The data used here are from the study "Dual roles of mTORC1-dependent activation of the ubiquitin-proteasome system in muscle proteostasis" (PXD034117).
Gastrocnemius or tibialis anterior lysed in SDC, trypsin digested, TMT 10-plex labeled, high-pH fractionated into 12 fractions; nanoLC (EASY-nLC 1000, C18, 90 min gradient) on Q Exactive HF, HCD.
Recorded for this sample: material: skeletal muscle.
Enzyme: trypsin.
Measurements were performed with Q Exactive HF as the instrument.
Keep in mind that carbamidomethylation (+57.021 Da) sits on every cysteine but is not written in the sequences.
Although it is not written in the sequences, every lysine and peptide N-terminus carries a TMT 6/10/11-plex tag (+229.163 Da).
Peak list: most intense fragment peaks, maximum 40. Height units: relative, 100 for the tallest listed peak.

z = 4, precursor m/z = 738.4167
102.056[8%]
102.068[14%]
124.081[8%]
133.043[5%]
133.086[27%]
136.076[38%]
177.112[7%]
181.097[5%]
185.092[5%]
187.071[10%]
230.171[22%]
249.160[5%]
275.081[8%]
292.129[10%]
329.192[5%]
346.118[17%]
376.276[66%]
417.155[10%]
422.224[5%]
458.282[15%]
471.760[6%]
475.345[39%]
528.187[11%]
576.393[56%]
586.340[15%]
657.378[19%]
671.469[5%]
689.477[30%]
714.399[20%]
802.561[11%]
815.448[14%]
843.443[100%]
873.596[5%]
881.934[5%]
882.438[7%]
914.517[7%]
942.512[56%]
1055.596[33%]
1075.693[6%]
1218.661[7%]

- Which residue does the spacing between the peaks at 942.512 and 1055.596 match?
  The spacing of 113.084 matches leucine or isoleucine (L/I), whose residue mass is 113.084.

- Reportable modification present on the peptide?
  No modifications to list.

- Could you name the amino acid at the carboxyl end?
  Lysine (K)

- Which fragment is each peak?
  376.276: y1; 475.345: y2; 576.393: y3; 689.477: y4; 802.561: y5; 873.596: y6; 1075.693: y8; 458.282: b2; 586.340: b3; 657.378: b4; 714.399: b5; 843.443: b6; 942.512: b7; 1055.596: b8; 1218.661: b9; 671.469: y4-H2O; 815.448: a6; 914.517: a7; 187.071: internal GE; 275.081: internal CN; 292.129: internal YQ; 346.118: internal ACN; 417.155: internal ACNA; 102.056: immonium E; 133.043: immonium C(cam); 136.076: immonium Y; 230.171: intact tag

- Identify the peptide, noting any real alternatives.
  LDQAGEVLYQACNAITTAILTVK, 99%